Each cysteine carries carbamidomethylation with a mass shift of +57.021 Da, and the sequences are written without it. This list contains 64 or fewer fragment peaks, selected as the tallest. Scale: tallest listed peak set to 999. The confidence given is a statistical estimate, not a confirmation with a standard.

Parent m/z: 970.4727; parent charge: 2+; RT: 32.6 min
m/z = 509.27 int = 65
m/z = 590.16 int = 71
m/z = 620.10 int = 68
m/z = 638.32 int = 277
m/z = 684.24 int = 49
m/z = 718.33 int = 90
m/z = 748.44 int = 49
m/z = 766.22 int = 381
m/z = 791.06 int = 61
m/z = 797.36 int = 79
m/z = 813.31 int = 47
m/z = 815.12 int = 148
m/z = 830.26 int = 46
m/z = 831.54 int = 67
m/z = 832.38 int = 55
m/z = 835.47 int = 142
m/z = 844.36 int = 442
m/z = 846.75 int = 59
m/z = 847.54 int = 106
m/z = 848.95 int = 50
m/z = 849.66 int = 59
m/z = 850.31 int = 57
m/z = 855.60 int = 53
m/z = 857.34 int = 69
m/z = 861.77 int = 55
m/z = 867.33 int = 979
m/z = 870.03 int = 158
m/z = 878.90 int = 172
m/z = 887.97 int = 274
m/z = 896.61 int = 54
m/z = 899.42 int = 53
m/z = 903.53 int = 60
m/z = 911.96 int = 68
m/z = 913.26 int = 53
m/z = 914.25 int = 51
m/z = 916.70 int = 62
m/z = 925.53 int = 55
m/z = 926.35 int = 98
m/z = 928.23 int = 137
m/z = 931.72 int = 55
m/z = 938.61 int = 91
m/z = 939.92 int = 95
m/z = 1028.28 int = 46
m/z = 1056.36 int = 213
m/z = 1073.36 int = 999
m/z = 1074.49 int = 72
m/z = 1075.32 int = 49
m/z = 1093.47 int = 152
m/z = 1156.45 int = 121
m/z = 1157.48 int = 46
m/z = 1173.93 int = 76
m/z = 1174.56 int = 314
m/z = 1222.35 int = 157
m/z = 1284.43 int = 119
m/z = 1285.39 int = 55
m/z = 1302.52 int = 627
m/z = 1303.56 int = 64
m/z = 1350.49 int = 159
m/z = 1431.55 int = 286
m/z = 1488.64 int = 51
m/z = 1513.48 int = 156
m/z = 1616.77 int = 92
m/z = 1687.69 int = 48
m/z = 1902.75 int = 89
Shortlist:
1) AQNLYQELLTQEGQASF | 99%
Modified residues: none
Molecular formula: C85H130N22O30
Precursor error: -0.8 ppm
Cleavages seen: 11 of 16
Species: Homo sapiens
Cleavage: one end was not made by the enzyme
Order not fixed by the main ion series: A1-L4, S16-F17
Fragment matches:
509.27 y5
590.16 b5
620.10 y6-H2O
638.32 y6
718.33 b6
766.22 y7
830.26 b7-NH3
847.54 b7
850.31 y8-NH3
867.33 y8
1056.36 b9-NH3
1073.36 b9
1074.49 b9+i
1093.47 y10
1156.45 b10-H2O
1174.56 b10
1222.35 y11
1284.43 b11-H2O
1302.52 b11
1303.56 b11+i
1350.49 y12
1431.55 b12
1488.64 b13
1513.48 y13
1616.77 b14
1687.69 b15

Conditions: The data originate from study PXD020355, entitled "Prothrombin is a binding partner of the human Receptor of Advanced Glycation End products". The analysed material came from Homo sapiens. Digestion protease: trypsin. Instrument used: LTQ Orbitrap. Fragmentation used: CID. Fragment masses are of low resolution, good to about 0.5 m/z.